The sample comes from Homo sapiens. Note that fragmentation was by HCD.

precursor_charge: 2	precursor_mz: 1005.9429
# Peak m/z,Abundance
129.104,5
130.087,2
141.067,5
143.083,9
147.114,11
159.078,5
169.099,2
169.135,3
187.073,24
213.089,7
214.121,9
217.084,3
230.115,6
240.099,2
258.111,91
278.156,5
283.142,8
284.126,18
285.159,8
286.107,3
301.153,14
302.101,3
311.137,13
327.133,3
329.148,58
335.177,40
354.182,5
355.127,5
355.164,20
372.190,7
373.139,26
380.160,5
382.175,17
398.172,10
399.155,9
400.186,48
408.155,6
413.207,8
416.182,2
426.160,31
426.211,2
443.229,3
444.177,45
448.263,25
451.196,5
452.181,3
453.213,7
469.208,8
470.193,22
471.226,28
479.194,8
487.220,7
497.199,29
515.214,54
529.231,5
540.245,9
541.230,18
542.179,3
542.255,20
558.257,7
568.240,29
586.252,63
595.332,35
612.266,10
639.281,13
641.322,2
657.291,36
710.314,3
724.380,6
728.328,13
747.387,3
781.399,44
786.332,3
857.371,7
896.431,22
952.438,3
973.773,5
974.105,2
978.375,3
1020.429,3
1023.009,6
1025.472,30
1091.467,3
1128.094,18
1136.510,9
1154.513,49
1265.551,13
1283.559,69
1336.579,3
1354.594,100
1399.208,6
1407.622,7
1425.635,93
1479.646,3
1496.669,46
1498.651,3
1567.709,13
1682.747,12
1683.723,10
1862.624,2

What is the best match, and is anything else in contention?
ADAADAAAAEEEDGEFLGMK
How sure: 99%

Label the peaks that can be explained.
147.114 -> y1 +K, 278.156 -> y2 +M, 335.177 -> y3 +G, 448.263 -> y4 +L, 595.332 -> y5 +F, 724.380 -> y6 +E, 781.399 -> y7 +G, 896.431 -> y8 +D, 1025.472 -> y9 +E, 1154.513 -> y10 +E, 1283.559 -> y11 +E, 1354.594 -> y12 +A, 1425.635 -> y13 +A, 1496.669 -> y14 +A, 1567.709 -> y15 +A, 1682.747 -> y16 +D, 187.073 -> b2 +AD, 258.111 -> b3 +A, 329.148 -> b4 +A, 444.177 -> b5 +D, 515.214 -> b6 +A, 586.252 -> b7 +A, 657.291 -> b8 +A, 728.328 -> b9 +A, 857.371 -> b10 +E, 129.104 -> y1-H2O, 130.087 -> y1-NH3, 1136.510 -> y10-H2O, 1265.551 -> y11-H2O, 1336.579 -> y12-H2O, 1407.622 -> y13-H2O, 1479.646 -> y14-NH3, 240.099 -> b3-H2O, 311.137 -> b4-H2O, 497.199 -> b6-H2O, 568.240 -> b7-H2O, 639.281 -> b8-H2O, 710.314 -> b9-H2O, 159.078 -> a2, 230.115 -> a3, 301.153 -> a4, 416.182 -> a5, 487.220 -> a6, 558.257 -> a7, 143.083 -> internal AA, 214.121 -> internal AAA, 285.159 -> internal AAAA, 302.101 -> internal EDG, 373.139 -> internal DAAD